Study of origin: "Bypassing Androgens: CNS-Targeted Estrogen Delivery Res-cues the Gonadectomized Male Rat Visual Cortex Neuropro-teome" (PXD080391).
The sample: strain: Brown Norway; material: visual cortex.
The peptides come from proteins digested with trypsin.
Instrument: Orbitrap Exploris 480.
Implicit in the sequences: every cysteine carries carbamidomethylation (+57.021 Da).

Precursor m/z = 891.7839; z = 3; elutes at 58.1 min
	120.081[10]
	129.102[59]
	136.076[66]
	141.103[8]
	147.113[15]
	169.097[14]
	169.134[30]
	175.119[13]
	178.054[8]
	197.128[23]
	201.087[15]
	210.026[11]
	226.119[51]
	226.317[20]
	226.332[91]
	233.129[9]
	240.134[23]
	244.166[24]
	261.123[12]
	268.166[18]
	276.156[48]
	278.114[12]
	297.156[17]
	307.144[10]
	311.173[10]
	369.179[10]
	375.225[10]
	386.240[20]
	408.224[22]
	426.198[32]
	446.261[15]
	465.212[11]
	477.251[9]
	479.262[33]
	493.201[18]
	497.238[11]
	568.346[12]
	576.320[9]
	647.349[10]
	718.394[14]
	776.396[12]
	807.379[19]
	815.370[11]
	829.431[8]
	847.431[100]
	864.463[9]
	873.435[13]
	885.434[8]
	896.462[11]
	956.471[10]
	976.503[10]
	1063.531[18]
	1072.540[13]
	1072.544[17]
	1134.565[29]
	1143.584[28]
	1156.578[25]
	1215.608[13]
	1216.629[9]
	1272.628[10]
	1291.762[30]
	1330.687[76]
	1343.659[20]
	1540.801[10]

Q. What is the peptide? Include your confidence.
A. APAPAAPAAEPQAEAPVASSEQSVAVKE (confident, 98%)

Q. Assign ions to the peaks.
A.
m/z 276.156: y2
m/z 375.225: y3
m/z 446.261: y4
m/z 976.503: y9
m/z 1063.531: y10
m/z 1134.565: y11
m/z 1330.687: y13
m/z 169.097: b2
m/z 240.134: b3
m/z 408.224: b5
m/z 479.262: b6
m/z 576.320: b7
m/z 647.349: b8
m/z 718.394: b9
m/z 847.431: b10
m/z 1072.544: b12
m/z 1143.584: b13
m/z 1272.628: b14
m/z 1343.659: b15
m/z 141.103: a2
m/z 268.166: internal APV
m/z 297.156: internal PQA
m/z 311.173: internal APAA
m/z 369.179: internal PAAE
m/z 426.198: internal AEPQ
m/z 497.238: internal PQAEA